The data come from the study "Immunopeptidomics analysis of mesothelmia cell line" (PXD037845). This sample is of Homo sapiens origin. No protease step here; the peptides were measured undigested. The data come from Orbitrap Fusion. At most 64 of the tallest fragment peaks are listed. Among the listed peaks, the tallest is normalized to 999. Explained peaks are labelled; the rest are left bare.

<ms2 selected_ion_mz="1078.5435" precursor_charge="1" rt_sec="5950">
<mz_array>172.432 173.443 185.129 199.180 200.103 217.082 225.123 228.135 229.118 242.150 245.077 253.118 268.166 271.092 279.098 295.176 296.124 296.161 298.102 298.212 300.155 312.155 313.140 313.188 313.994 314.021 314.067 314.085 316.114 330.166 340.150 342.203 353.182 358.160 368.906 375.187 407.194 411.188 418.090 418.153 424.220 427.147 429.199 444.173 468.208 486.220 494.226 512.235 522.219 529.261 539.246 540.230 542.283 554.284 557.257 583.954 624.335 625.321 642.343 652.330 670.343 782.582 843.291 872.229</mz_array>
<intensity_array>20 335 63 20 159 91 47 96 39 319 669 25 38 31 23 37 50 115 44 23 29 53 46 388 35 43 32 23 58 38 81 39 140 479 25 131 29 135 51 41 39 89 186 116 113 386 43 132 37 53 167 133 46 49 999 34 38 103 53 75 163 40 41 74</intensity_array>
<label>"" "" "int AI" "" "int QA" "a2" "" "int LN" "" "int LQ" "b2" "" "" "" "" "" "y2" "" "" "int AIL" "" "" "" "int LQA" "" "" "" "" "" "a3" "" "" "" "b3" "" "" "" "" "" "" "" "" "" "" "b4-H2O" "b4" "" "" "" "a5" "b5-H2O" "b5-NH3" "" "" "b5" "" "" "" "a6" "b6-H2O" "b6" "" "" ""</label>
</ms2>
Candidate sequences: {"DELQAILNY": 0.99}
Modifications: none; Elemental formula: C48H75N11O17; Calculated mass: 1077.5342 Da; Precursor mass error: +1.8 ppm; Explained intensity: 61%; Protein match: Lipopolysaccharide-responsive and beige-like anchor protein (LRBA, P50851); Location: 675-683; Observed mass: 1077.536 Da